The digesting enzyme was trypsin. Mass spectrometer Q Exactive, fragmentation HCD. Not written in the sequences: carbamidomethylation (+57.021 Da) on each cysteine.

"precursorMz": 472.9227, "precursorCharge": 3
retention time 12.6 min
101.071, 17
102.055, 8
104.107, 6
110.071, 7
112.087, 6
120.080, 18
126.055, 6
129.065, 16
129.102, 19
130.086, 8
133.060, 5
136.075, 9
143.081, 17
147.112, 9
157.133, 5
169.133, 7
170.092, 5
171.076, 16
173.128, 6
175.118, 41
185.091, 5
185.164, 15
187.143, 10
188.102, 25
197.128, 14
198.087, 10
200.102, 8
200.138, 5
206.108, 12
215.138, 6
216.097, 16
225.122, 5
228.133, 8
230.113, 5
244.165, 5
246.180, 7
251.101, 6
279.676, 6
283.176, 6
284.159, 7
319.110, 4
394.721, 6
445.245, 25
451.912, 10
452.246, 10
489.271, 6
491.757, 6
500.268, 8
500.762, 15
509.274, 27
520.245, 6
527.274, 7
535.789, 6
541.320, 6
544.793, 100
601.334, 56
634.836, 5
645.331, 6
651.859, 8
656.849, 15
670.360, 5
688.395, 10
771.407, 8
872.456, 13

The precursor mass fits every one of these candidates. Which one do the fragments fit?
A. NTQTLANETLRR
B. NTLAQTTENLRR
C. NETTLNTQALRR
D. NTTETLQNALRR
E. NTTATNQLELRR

Candidate B.

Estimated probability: 0.99
Annotation: 175.118 = y1 +R; 279.676 = y4^2 +NLR; 394.721 = y6^2 +TE; 445.245 = y7^2 +T; 509.274 = y8^2 +Q; 544.793 = y9^2 +A; 601.334 = y10^2 +L; 651.859 = y11^2 +T; 216.097 = b2 +NT; 541.320 = y4-NH3; 670.360 = y5-NH3; 771.407 = y6-NH3; 872.456 = y7-NH3; 500.268 = y8-H2O^2; 500.762 = y8-NH3^2; 535.789 = y9-H2O^2; 198.087 = b2-H2O; 188.102 = a2; 187.143 = int. TL-CO; 197.128 = int. TL-H2O; 200.102 = int. AQ; 200.138 = int. NL-CO; 215.138 = int. TL; 228.133 = int. NL; 230.113 = int. QT; 101.071 = imm Q; 102.055 = imm E; 112.087 = imm R-NH3